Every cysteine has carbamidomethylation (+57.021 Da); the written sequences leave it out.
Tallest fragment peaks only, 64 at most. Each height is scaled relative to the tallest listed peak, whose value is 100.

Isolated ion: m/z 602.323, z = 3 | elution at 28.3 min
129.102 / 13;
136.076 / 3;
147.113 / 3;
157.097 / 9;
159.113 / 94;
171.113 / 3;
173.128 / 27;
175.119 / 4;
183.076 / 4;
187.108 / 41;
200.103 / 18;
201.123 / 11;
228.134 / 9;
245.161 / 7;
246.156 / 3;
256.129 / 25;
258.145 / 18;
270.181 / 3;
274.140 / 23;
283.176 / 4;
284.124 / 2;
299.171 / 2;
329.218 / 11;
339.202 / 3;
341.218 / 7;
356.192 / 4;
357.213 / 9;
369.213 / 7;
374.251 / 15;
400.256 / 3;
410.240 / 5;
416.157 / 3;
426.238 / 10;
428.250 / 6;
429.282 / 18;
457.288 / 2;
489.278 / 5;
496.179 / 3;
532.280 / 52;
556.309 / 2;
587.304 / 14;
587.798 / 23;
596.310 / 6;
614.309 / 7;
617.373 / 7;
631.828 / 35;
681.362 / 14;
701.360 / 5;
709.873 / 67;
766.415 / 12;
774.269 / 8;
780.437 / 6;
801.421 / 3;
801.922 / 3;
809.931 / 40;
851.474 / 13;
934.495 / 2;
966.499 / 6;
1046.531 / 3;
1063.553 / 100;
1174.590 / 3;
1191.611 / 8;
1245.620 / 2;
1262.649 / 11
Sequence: SVSLGVAQPDAYKDKAR
Match confidence: 99%
Modifications: none; Formula: C78H129N23O26; Explained intensity: 90%; Cleavages seen: 15 of 16; From protein: Uncharacterized protein YggE (yggE, P0ADS7); Position in protein: 142-158; Precursor neutral mass: 1803.947 Da
Fragment ions: y9 = 1063.553; a2 = 159.113; y13++ = 709.873; y9++ = 532.280; b2 = 187.108; y15++ = 809.931; y11++ = 631.828; internal SL-CO = 173.128; b3-H2O = 256.129; y10-NH3++ = 587.798; b3 = 274.140; internal SLG = 258.145; internal AQ = 200.103; y3 = 374.251; y12++ = 681.362; y10-H2O++ = 587.304; y7 = 851.474; internal GV-CO = 129.102; y14++ = 766.415; y11 = 1262.649; internal SL = 201.123; y7++ = 426.238; internal GVA = 228.134; internal VSLG = 357.213; internal GV = 157.097; y10 = 1191.611; y5 = 617.373; internal LGVA = 341.218; b4-H2O = 369.213; y10++ = 596.310; y6 = 780.437; y8 = 966.499; y13-NH3++ = 701.360; y4 = 489.278; internal GVAQ = 356.192; y1 = 175.119; y10-NH3 = 1174.590; y9-NH3 = 1046.531; internal LGV = 270.181; internal LG = 171.113; y15-NH3++ M+1 = 801.922; y15-NH3++ = 801.421; Imm-Y = 136.076; y2 = 246.156; internal PDA = 284.124; y11-NH3 = 1245.620; internal VAQ = 299.171

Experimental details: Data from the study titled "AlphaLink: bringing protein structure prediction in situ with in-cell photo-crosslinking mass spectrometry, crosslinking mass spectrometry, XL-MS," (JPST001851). The sample was prepared from Escherichia coli. Sample conditions: run type: fraction series; strain: K12; material: cells; treatment: photo-leucine labelling and in-cell UV crosslinking; dose: 0.75 mM photo-leucine; time: 22 h growth; medium: M9 minimal medium with 0.2% glucose; extract: membrane fraction, crosslinked peptides enriched by SCX and SEC; fraction: SCX20_SEC10. Enzyme: trypsin. Acquired on Orbitrap Fusion Lumos.